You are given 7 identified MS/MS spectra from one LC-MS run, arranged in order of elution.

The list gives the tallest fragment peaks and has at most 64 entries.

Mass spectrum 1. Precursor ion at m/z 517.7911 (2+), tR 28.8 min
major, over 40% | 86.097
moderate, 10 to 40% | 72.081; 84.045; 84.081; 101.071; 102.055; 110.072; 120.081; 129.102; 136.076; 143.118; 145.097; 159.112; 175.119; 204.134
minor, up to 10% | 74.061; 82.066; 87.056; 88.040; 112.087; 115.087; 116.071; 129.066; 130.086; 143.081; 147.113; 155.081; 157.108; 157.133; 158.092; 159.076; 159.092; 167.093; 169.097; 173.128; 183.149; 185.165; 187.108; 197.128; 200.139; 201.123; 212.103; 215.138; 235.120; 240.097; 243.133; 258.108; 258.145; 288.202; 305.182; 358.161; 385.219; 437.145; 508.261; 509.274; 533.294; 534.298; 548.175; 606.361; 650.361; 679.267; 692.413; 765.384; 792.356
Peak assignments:
175.12 y1
650.36 y6
765.38 y7
385.22 b3
157.11 y1-H2O
158.09 y1-NH3
509.27 p-NH3^2+
72.08 immonium V
86.10 immonium L/I
88.04 immonium D
112.09 immonium R-NH3
120.08 immonium F
Match: RLDVSFAAR
Chance of being right: 0.90
Modified residues: none | Monoisotopic mass: 1033.5669 Da | Bonds covered: 3 of 8

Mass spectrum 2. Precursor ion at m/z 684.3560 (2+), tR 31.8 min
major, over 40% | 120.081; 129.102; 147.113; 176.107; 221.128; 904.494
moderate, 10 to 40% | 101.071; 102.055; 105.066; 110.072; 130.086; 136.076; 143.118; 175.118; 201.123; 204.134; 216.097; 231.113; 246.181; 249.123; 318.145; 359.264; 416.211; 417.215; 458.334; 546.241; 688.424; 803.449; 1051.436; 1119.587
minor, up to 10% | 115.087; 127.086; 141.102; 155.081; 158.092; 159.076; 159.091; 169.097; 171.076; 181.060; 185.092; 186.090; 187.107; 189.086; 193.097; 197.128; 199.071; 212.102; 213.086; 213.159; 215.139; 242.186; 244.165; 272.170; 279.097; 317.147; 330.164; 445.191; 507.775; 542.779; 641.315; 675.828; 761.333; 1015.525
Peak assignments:
147.11 y1
246.18 y2
359.26 y3
458.33 y4
688.42 y6
803.45 y7
904.49 y8
1119.59 y10
249.12 b2
129.10 y1-H2O
130.09 y1-NH3
1015.53 y9-NH3
507.78 y9-H2O^2+
231.11 b2-H2O
318.15 b3-H2O
221.13 a2
171.08 internal TS-H2O
189.09 internal TS
213.16 internal VI
216.10 internal SQ
317.15 internal TSQ
330.16 internal TEV
445.19 internal DTEV
101.07 immonium Q
102.06 immonium E
120.08 immonium F
Match: FTSQTDTEVIVK
Chance of being right: 0.99
Modified residues: none | Monoisotopic mass: 1366.6980 Da | Bonds covered: 8 of 11

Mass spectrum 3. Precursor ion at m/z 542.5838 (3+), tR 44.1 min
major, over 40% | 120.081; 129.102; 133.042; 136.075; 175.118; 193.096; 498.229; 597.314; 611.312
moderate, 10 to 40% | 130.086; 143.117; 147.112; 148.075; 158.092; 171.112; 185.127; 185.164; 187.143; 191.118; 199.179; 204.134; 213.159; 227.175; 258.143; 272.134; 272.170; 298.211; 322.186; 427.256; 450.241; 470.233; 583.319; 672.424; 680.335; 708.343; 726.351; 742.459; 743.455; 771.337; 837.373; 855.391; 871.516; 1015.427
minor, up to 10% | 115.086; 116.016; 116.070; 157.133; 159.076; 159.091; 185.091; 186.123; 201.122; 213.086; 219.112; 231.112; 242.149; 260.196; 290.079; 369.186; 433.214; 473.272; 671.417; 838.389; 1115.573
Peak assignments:
175.12 y1
322.19 y2
450.24 y3
597.31 y4
726.35 y5
855.39 y6
1015.43 y7
272.13 b2
369.19 b3
498.23 b4
611.31 b5
771.34 b6
158.09 y1-NH3
433.21 y3-NH3
708.34 y5-H2O
470.23 a4
583.32 a5
185.09 internal DP-CO
213.09 internal DP
290.08 internal C(+57.02)E
120.08 immonium F
133.04 immonium C(cam)
Match: RDPELC(+57.02)EEFQFR
Chance of being right: 0.99
Modified residues: carbamidomethylation on C6 | Monoisotopic mass: 1624.7304 Da | Bonds covered: 10 of 11

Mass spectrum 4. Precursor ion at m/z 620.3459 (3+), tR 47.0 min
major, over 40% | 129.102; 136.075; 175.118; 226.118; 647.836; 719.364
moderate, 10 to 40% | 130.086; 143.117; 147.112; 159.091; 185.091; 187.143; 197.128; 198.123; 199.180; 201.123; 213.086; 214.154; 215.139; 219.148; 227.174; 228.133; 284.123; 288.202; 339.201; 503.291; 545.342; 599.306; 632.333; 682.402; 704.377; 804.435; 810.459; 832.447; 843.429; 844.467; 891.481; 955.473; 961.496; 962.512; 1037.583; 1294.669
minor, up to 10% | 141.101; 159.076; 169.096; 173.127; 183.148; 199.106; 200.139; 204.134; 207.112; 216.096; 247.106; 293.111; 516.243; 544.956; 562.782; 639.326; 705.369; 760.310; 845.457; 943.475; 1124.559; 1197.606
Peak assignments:
175.12 y1
288.20 y2
545.34 y5
682.40 y6
810.46 y7
1037.58 y10
1197.61 y11
599.31 y11^2+
1294.67 y12
647.84 y12^2+
704.38 y13^2+
544.96 y15^3+
227.17 b2
639.33 y12-NH3^2+
804.44 b7-H2O
199.18 a2
228.13 internal GGI
339.20 internal LPQ
Match: LLPQLPC(+57.02)GGIQHGTVLR
Chance of being right: 0.90
Modified residues: carbamidomethylation on C7 | Monoisotopic mass: 1858.0247 Da | Bonds covered: 10 of 16

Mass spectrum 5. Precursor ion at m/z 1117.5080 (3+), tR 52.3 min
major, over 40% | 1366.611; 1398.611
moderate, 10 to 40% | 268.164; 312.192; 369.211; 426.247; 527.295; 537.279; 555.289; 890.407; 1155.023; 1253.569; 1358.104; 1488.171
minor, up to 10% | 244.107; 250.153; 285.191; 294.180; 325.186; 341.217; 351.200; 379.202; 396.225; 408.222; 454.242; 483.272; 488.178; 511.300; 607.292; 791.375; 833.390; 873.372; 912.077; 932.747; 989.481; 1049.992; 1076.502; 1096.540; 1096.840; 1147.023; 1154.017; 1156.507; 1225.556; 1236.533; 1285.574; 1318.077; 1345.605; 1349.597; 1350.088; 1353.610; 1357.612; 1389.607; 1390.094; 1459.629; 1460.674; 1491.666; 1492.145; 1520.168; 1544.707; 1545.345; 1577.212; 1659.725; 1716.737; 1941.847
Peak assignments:
379.20 y3
607.29 y5
833.39 y7
890.41 y8
989.48 y9
1076.50 y10
1236.53 y11
1659.73 y14
1716.74 y15
1941.85 y17
1155.02 y20^2+
1285.57 y23^2+
1350.09 y24^2+
1398.61 y25^2+
1491.67 y26^2+
1520.17 y27^2+
312.19 b3
369.21 b4
555.29 b5
1253.57 b12
873.37 y8-NH3
1318.08 y24-CH4SO^2+
1366.61 y25-CH4SO^2+
1389.61 y25-H2O^2+
1390.09 y25-NH3^2+
1488.17 y27-CH4SO^2+
294.18 b3-H2O
351.20 b4-H2O
537.28 b5-H2O
341.22 a4
527.30 a5
1225.56 a12
244.11 internal GW
268.16 internal PLG
454.24 internal PLGW
488.18 internal PEGGM(+15.99)
Match: TPLGWPEGGM(+15.99)PNRPQGPYYC(+57.02)SVGPENNFGR
Chance of being right: 0.99
Modified residues: oxidation on M10 and carbamidomethylation on C20 | Monoisotopic mass: 3349.5033 Da | Bonds covered: 17 of 29

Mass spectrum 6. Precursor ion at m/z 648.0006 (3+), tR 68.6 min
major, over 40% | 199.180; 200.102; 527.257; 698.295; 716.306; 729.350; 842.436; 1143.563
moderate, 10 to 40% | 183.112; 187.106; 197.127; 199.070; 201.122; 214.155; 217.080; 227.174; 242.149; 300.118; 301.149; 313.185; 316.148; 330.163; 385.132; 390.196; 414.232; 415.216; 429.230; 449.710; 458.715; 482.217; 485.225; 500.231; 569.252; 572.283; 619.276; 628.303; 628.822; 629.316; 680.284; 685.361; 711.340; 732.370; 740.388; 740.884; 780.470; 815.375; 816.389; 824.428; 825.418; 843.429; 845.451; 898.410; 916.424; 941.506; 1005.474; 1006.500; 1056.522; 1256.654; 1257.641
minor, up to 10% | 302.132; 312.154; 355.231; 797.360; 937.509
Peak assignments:
619.28 y4
732.37 y5
845.45 y6
1005.47 y7
711.34 b7
824.43 b8
937.51 b9
414.23 y6-H2O^2+
Match: GPVREGDILC(+57.02)LLEWER
Chance of being right: 0.90
Modified residues: carbamidomethylation on C10 | Monoisotopic mass: 1940.9778 Da | Bonds covered: 6 of 15

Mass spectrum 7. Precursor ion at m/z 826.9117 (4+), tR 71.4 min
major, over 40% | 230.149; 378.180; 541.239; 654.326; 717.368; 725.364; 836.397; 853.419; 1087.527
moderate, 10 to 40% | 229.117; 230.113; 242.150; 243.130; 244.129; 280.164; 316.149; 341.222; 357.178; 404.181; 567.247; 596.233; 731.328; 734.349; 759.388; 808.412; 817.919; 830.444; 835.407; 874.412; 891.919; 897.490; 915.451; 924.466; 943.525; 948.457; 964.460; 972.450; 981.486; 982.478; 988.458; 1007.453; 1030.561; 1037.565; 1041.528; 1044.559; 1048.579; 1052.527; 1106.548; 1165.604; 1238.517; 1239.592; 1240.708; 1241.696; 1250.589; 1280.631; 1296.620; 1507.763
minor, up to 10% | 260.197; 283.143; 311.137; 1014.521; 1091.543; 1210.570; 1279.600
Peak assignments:
378.18 y3
541.24 y4
654.33 y5
725.36 y6
853.42 y7
981.49 y8
341.22 b3
972.45 b9
1296.62 b12
891.92 b16^2+
948.46 b17^2+
836.40 y7-NH3
964.46 y8-NH3
1279.60 b12-NH3
316.15 internal LSD
357.18 internal DQI
Match: VLQGPSNEM(+15.99)PQVDKDQILSDLQQALYC(+57.02)AK
Chance of being right: 0.90
Modified residues: oxidation on M9 and carbamidomethylation on C27 | Monoisotopic mass: 3303.6115 Da | Bonds covered: 11 of 28

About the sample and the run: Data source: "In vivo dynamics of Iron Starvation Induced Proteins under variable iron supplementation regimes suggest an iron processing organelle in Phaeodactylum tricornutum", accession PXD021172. The sample under study is from Phaeodactylum tricornutum. Sample details: material: cells. Peptides were generated by digestion with trypsin. Instrument of acquisition: Q Exactive Plus.